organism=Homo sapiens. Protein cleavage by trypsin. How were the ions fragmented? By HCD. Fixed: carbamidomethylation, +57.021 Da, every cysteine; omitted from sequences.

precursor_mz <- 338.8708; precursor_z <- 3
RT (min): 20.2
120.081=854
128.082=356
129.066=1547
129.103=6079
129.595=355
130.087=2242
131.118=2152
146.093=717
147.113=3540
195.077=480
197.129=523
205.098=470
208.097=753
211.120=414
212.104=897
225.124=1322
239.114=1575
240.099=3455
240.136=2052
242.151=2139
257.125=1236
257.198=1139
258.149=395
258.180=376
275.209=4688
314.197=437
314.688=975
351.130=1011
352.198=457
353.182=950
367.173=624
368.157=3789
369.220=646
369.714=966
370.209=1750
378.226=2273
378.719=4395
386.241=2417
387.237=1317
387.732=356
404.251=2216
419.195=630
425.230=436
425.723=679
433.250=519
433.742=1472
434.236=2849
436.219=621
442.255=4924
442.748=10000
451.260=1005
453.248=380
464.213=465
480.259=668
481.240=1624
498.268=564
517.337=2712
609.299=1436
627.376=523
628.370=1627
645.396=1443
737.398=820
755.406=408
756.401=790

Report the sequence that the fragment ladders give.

At charge 3+, a precursor m/z of 338.8708 gives a neutral mass of 1013.591 Da.

From the C-terminus, the y series, with water plus one proton (19.018) as its origin:
y1 147.113: +128.095 = K
y2 275.209: +128.096 = K
y3 404.251: +129.042 = E
y4 517.337: +113.086 = L/I
y5 645.396: +128.059 = Q
Mass difference, last y ion to MH+: 369.20 = a stretch of undetermined residues

From a start of one proton (1.007), the b ions read from the N-terminal end:
b2 242.151: +241.144 = a gap consistent with L/I + Q
b3 370.209: +128.058 = Q
b4 498.268: +128.059 = Q

Partial sequence: [241.144]QQLEKK. I and L are not distinguished.

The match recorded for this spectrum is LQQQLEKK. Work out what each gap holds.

- LQ: calculated 241.143, observed 241.144
Peptide mass: 1013.587 Da (calculated).

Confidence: 99%
Labelled peaks:
129.103 y1-18
129.595 y2-17(2+)
130.087 y1-17
147.113 y1
225.124 b2-17
242.151 b2
257.125 int QQ
257.198 y2-18
258.180 y2-17
275.209 y2
314.197 y5-18(2+)
314.688 y5-17(2+)
352.198 b3-18
353.182 b3-17
370.209 b3
378.226 y6-18(2+)
378.719 y6-17(2+)
386.241 y3-18
404.251 y3
442.255 y7-18(2+)
442.748 y7-17(2+)
451.260 y7(2+)
480.259 b4-18
481.240 b4-17
498.268 b4
517.337 y4
628.370 y5-17
645.396 y5